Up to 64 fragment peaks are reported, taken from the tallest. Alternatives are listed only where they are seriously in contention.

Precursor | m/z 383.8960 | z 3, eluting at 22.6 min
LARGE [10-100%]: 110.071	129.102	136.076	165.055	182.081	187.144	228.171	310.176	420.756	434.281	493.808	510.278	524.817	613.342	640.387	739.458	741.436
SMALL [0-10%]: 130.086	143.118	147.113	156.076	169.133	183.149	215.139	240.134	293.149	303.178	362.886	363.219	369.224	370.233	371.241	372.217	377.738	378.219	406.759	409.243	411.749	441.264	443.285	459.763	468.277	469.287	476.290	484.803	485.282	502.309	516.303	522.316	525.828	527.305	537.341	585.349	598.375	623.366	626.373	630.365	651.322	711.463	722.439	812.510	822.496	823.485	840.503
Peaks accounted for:
- y1, 182.081
- y2, 310.176
- y3, 409.243
- y4, 537.341
- y7++, 468.277
- y8++, 524.817
- b2, 215.139
- b3, 371.241
- b4, 485.282
- b5, 613.342
- b6, 741.436
- b7, 840.503
- b7++, 420.756
- b8++, 484.803
- y2-NH3, 293.149
- y7-NH3++, 459.763
- y8-NH3++, 516.303
- b7-H2O, 822.496
- b7-NH3, 823.485
- b7-H2O++, 411.749
- b8-NH3++, 476.290
- a2, 187.144
- a5, 585.349
- a7, 812.510
- precursor-NH3+++, 378.219
- int. KV, 228.171
- int. RNQK, 527.305
- imm. Y, 136.076
Proposed peptides:
#1 TLRNQKVKY (confident)
Theoretical neutral mass: 1148.6666 Da
Mass error: -0.4 ppm
Intensity explained: 50%
Cleavages seen: 8 of 8
Protein: Amine oxidase [flavin-containing] B (MAOB, P27338)
Location: 45-53
Precursor neutral mass: 1148.666 Da
Residues whose order the peaks leave open: none

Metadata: Sample species: Homo sapiens. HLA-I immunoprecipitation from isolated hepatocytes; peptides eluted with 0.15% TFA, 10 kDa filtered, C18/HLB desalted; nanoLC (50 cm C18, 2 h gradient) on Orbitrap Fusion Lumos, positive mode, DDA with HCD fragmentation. Sample details: extract: HLA-I bound peptides (immunoprecipitation). The spectra come from peptides that were not subjected to protease digestion. MS/MS on Orbitrap Fusion Lumos, fragmentation by HCD.